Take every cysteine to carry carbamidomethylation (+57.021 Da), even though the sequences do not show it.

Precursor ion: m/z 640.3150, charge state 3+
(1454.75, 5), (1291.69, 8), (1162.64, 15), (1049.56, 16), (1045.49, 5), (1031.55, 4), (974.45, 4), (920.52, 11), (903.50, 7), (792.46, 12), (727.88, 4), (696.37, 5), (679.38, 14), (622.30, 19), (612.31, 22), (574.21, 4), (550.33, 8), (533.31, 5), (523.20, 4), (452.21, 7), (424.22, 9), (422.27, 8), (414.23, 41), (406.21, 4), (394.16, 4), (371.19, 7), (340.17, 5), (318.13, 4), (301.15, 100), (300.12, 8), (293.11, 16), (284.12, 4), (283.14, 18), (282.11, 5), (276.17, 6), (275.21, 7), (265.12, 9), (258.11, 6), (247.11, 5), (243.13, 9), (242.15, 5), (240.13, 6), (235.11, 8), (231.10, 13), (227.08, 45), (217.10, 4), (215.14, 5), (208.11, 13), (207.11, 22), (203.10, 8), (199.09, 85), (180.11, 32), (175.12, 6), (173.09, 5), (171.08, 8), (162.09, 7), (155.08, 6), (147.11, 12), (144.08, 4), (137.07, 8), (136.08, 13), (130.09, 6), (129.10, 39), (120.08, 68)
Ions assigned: 147.11 = y(1), 275.21 = y(2), 422.27 = y(3), 550.33 = y(4), 679.38 = y(5), 792.46 = y(6), 920.52 = y(7), 1049.56 = y(8), 1162.64 = y(9), 1291.69 = y(10), 1454.75 = y(11), 727.88 = y(11)^2, 235.11 = b(2), 129.10 = y(1)-H2O, 130.09 = y(1)-NH3, 533.31 = y(4)-NH3, 903.50 = y(7)-NH3, 1031.55 = y(8)-H2O, 217.10 = b(2)-H2O, 207.11 = a(2), 300.12 = int(STE-H2O), 318.13 = int(STE), 371.19 = int(LQ[Deamidated]Q), 394.16 = int(TEY), 523.20 = int(TEYE), 120.08 = imm F, 136.08 = imm Y
Candidates:
* FSTEYELQ[Deamidated]QLEQFKK (confidence 0.90)
Calculated monoisotopic mass: 1917.9360 Da | Mass error: -6.7 ppm | Share of listed intensity explained: 37% | Neutral mass: 1917.923 Da | Residues whose order the peaks leave open: F1-S2, T3-E4

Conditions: The sample was sourced from Homo sapiens. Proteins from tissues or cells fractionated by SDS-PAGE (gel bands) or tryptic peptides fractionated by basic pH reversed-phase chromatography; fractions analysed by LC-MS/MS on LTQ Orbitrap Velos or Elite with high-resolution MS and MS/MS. Sample details: clinical group: histologically normal; time: fetal; material: gut; extract: basic reversed-phase peptide fractionation; method: basic reversed-phase fractionation, LTQ Orbitrap Elite; fraction: 09. Enzyme used for proteolysis: trypsin. Which fragmentation method? HCD.